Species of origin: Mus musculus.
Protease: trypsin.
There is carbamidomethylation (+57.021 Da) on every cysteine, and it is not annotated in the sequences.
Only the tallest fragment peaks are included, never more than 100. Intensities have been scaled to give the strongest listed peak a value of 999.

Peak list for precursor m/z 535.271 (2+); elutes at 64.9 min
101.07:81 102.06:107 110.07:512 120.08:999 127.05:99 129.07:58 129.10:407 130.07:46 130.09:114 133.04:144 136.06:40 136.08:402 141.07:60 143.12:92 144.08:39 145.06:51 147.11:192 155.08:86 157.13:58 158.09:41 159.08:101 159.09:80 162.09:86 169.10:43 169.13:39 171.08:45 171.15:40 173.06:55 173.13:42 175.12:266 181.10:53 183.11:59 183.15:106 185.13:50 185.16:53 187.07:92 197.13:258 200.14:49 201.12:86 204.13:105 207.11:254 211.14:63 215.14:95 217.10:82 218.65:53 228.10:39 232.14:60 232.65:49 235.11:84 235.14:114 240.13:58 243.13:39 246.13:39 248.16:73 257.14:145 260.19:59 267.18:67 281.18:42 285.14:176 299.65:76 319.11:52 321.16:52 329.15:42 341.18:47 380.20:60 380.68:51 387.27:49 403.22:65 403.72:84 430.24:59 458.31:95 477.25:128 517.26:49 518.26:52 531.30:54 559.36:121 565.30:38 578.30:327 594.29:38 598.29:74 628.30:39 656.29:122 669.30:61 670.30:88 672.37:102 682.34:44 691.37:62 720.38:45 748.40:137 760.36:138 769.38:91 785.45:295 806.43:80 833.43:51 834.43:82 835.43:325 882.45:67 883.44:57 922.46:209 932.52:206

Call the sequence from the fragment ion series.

A neutral mass of 1068.527 Da follows from the precursor at m/z 535.271 with charge 2+.

Series: y; read from: C-terminus; start: water plus a proton (19.018):
y1 147.11: +128.09 = K
y2 260.19: +113.08 = L/I
y4 477.25: +217.06 = a gap that could be C(+57.02) + G
y5 578.30: +101.05 = T
y6 691.37: +113.07 = L/I
y7 748.40: +57.03 = G
y8 835.43: +87.03 = S
y9 922.46: +87.03 = S
Spacing between the final y ion and MH+: 147.07 = F

These steps get as far as FSSGLT<gap 217.06>LK, leaving the gaps open. L is written for L/I.

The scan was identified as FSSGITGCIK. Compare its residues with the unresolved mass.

217.06: GC(cam), 217.052 by calculation
Its calculated mass is 1068.527 Da, and the precursor gives 1068.527.

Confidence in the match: very high
Labelled peaks: 147.11: y1; 260.19: y2; 477.25: y4; 578.30: y5; 691.37: y6; 748.40: y7; 835.43: y8; 922.46: y9; 235.11: b2; 129.10: y1-H2O; 130.09: y1-NH3; 217.10: b2-H2O; 207.11: a2; 319.11: int(TGC); 120.08: imm F; 133.04: imm C(cam)
Probable second peptide in the scan: HFLIETGPR, charge 2, m/z 535.29; its peaks: 175.12: y1; 285.14: b2; 430.24: y4; 672.37: y6; 785.45: y7; 932.52: y8